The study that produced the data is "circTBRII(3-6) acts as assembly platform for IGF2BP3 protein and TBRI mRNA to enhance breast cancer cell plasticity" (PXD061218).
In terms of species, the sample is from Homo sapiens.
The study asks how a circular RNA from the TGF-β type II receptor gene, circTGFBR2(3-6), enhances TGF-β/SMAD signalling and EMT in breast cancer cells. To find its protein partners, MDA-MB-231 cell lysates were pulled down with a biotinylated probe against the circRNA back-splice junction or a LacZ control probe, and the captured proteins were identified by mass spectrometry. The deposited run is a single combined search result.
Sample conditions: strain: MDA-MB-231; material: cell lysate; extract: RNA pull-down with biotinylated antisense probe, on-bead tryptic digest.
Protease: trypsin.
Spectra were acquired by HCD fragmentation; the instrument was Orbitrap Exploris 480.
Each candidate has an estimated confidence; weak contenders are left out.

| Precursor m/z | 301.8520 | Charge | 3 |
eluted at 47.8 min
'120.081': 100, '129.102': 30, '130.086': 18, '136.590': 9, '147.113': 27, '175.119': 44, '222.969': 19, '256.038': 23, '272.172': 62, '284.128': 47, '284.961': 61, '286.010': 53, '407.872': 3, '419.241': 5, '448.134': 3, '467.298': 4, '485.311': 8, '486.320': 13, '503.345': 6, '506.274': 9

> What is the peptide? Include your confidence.
KVVASFPR (confidence 0.99)

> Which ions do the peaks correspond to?
ion	m/z
immonium F	120.081
y2	272.172
y1	175.119
y4	506.274
y2++	136.590
b5	485.311
y3	419.241
b5-H2O	467.298

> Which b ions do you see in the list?
b5.

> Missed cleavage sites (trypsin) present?
The missed-cleavage count is 1, with no cut after K1.

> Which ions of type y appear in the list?
y1, y2, y3 and y4.

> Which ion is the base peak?
The ion at m/z 120.081 is immonium F, corresponding to the immonium ion of phenylalanine.